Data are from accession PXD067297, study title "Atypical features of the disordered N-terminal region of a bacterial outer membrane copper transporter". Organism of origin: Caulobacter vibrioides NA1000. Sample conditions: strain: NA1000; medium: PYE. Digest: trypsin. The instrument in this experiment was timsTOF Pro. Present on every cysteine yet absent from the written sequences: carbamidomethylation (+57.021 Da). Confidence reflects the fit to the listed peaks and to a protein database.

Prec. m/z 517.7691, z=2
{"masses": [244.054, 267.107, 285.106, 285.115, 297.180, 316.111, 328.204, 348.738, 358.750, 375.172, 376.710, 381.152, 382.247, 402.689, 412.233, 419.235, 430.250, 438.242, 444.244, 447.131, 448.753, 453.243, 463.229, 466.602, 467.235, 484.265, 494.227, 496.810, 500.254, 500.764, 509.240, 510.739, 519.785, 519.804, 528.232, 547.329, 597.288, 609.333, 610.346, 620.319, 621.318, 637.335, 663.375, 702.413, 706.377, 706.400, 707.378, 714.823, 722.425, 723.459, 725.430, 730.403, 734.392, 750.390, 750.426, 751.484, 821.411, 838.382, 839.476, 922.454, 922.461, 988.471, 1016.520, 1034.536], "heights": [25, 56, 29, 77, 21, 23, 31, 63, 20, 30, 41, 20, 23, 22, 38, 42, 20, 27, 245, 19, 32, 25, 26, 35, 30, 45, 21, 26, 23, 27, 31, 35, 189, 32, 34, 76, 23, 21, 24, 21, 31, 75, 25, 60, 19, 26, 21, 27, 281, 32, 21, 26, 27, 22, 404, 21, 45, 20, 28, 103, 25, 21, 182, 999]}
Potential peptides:
1. RPSPAGALHE: 0.35
Neutral mass: 1033.524 Da
Peaks accounted for: y2-H2O+ (267.107) | y2+ (285.115) | b4+ (438.242) | b9++ (444.244) | y6+ (597.288) | b7-NH3+ (620.319) | b7+ (637.335) | a8+ (722.425) | b8+ (750.426) | precursor+ (1034.536)